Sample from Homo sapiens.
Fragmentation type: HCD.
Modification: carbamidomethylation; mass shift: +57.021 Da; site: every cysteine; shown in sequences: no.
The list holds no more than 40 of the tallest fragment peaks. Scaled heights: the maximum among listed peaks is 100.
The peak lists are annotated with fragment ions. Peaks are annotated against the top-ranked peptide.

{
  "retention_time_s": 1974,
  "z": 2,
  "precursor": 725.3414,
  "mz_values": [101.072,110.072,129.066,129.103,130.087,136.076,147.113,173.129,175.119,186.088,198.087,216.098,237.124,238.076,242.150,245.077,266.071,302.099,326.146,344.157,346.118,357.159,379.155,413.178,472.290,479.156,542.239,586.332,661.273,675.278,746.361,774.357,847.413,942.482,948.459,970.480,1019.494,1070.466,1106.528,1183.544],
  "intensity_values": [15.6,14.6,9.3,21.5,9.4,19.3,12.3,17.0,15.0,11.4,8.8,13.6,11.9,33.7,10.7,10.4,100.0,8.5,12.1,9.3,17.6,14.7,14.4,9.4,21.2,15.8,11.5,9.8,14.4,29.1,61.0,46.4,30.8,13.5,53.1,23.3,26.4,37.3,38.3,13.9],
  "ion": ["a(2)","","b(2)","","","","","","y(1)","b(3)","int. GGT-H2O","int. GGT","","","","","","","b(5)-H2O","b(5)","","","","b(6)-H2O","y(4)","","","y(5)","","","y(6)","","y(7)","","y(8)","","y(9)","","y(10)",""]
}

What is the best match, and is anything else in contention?
GAGGTSATTCNPLSR
How sure: 0.99
Lower-ranked matches: -